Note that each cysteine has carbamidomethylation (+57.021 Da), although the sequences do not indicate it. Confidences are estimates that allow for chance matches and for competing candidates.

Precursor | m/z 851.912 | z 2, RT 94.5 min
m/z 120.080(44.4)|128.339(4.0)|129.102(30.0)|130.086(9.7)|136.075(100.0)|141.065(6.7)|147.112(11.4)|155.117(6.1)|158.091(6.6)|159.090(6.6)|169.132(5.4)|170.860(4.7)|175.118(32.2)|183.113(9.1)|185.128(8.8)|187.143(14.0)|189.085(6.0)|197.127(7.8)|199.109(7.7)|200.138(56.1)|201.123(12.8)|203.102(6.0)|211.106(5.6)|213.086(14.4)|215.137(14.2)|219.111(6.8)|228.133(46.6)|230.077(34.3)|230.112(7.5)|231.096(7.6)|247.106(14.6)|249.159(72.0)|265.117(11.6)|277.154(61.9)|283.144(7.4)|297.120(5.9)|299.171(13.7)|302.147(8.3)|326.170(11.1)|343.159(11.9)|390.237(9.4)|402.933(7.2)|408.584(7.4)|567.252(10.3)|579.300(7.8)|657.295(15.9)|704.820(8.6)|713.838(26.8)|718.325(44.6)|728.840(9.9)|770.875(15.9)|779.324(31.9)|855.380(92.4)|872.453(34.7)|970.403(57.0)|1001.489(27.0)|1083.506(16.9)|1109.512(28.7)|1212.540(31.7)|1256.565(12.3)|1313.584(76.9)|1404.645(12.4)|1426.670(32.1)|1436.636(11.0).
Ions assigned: 136.075 immonium Y, 158.091 y1-NH3, 159.090 immonium W, 175.118 y1, 187.143 internal-LT-CO, 197.127 internal-LT-H2O, 203.102 internal-TE-CO, 213.086 internal-TE-H2O, 215.137 internal-LT, 231.096 internal-TE, 249.159 a2, 277.154 b2, 390.237 b3, 657.295 y10^2, 713.838 y11^2, 718.325 y5, 855.380 y6, 970.403 y7, 1083.506 y8, 1212.540 y9, 1313.584 y10, 1426.670 y11
Leading candidate: YLLTEIDHWNNER
Conf.: very strong, 99%
Next best: -
Monoisotopic mass: 1701.8111 Da
Intensity explained: 54%
Bond coverage: 8 of 12
Protein: Inositol phosphatase domain-containing protein (MEDL_62838, A0A8S3V3Z9)
Residues: 91-103
Taxon: Mytilus edulis
Measured neutral mass: 1701.809 Da
Residues the ladder does not order: Y1-L2, W9-E12

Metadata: The biological source of the sample is Mytilus edulis. The sample: material: digestive gland mitochondria; extract: phosphoprotein enrichment; treatment: normoxic control. The digestion used trypsin. Acquisition instrument: Q Exactive.